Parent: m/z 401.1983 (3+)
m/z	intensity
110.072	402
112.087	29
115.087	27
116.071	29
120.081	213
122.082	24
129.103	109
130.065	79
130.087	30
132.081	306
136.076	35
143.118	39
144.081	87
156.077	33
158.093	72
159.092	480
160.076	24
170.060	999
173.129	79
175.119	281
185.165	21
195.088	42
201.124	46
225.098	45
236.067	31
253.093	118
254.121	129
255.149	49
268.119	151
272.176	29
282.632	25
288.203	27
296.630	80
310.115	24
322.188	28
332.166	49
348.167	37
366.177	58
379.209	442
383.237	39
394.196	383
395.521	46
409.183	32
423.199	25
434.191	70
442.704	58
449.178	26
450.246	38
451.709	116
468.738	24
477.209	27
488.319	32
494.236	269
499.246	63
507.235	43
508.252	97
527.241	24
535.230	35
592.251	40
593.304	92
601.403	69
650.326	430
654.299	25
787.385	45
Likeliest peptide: WLDHGVDGFR
Confidence: almost certain
Explained intensity: 57%
Bond coverage: 9 of 9
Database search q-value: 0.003
Neutral mass: 1200.573 Da
Peptide ends: one end was not made by the enzyme
Order taken from the database: none
Peak identities:
- H immonium, 110.072
- R-NH3 immonium, 112.087
- F immonium, 120.081
- y1-NH3, 158.093
- W immonium, 159.092
- y1, 175.119
- internal HG, 195.088
- internal DH-CO, 225.098
- internal DH, 253.093
- a2, 272.176
- internal DHG, 310.115
- y2, 322.188
- internal LDH, 366.177
- y3, 379.209
- y7(2+), 394.196
- prec-NH3(3+), 395.521
- internal DHGV, 409.183
- internal LDHG, 423.199
- y8-H2O(2+), 442.704
- y8(2+), 451.709
- y4-NH3, 477.209
- y4, 494.236
- y9-H2O(2+), 499.246
- y9(2+), 508.252
- y5, 593.304
- y6, 650.326
- y7, 787.385

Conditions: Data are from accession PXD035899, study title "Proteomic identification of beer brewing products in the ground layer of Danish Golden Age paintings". Sample details: material: painting ground layer (canvas). Proteins were subjected to digestion with trypsin. Instrument = Q Exactive HF; fragmentation = HCD.